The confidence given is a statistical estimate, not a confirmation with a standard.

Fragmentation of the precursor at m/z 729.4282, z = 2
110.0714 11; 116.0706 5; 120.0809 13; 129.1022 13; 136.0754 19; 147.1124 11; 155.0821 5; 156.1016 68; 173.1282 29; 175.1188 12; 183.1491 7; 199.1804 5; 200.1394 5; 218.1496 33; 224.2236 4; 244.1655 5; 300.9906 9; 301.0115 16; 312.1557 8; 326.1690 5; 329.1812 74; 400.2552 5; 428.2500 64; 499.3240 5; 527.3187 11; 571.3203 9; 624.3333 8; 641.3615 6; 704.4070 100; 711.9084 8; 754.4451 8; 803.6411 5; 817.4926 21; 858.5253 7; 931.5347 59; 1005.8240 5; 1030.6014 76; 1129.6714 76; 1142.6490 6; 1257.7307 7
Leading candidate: K[Lactyl]QVVNIPSFVVR [0.90]
Formula: C67H112N18O18; Mass error: +1.1 ppm; Share of listed intensity explained: 69%; Bond coverage: 7 of 11; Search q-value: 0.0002; Precursor neutral mass: 1456.842 Da; Residues whose order the peaks leave open: P7-V11
Annotated peaks: 120.0809 -> imm. F, 173.1282 -> a1, 175.1188 -> y1, 312.1557 -> b2-NH3, 329.1812 -> b2, 400.2552 -> a3, 428.2500 -> b3, 499.3240 -> a4, 527.3187 -> b4, 624.3333 -> b5-NH3, 641.3615 -> b5, 704.4070 -> y6, 754.4451 -> b6, 817.4926 -> y7, 931.5347 -> y8, 1030.6014 -> y9, 1129.6714 -> y10, 1257.7307 -> y11

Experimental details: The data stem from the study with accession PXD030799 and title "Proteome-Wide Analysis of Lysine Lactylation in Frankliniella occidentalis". Organism: Frankliniella sp. BIOUG14947-G11. Peptides were generated by digestion with trypsin. The fragmentation method was HCD, and the measurements were made on Q Exactive HF.